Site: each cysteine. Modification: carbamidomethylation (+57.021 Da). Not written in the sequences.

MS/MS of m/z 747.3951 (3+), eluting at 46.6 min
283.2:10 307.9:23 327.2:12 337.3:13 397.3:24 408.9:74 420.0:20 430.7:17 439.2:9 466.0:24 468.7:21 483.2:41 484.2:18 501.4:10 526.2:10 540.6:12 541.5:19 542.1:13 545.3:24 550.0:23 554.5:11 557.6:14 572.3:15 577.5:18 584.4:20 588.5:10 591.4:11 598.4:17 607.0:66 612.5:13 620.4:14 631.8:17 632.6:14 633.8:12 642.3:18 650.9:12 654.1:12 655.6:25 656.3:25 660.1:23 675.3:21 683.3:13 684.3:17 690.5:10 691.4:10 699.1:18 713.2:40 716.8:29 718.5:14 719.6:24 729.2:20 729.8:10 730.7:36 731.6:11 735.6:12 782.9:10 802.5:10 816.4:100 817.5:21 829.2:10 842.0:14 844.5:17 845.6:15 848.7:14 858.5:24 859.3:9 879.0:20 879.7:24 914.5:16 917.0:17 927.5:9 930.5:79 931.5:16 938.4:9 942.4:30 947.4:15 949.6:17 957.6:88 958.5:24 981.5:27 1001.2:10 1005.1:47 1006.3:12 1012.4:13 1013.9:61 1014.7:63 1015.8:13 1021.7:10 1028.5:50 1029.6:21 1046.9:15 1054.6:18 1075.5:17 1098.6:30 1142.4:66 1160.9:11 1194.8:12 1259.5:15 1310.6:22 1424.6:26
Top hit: NVIGVTM(ox)LLANPANPSSPTTAR
Match confidence: secure, 99%
Other candidates: none found
Elemental formula: C95H162N28O32S
Error: +0.2 ppm
Backbone bonds with an ion: 13 of 21
Precursor neutral mass: 2239.163 Da
Order taken from the database: N1-V2, G4-V5, M7-L8, P15-S17, P18-T19, T20-R22
Annotation: y5 at 545.3 | y8 at 816.4 | y8++ at 408.9 | y9 at 930.5 | y11 at 1098.6 | y11++ at 550.0 | y12++ at 607.0 | y13++ at 642.3 | y14++ at 699.1 | y16++ at 829.2 | y17++ at 879.7 | y20++ at 1013.9 | b3 at 327.2 | b5 at 483.2 | b6 at 584.4 | b8 at 844.5 | b10 at 1028.5 | b11 at 1142.4 | b12++ at 620.4 | b13 at 1310.6 | b14 at 1424.6 | b14++ at 713.2 | b17++ at 848.7 | b19++ at 947.4 | y20-H2O++ at 1005.1 | b9 or y19++ at 957.6 | b5 M+1 at 484.2 | y8 M+1 at 817.5 | y9 M+1 at 931.5 | b10 M+1 at 1029.6

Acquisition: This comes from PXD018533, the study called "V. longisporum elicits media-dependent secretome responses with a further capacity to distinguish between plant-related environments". Biological source: Verticillium longisporum. Experimental condition: strain: Vl43; material: culture supernatant (exoproteome); medium: simulated xylem medium; time: 4 days in test medium after 4 days pre-culture. Enzyme used for proteolysis: trypsin. Instrument used: LTQ Orbitrap Velos. Fragmentation used: CID. The fragment scans are low resolution (about ±0.5 m/z).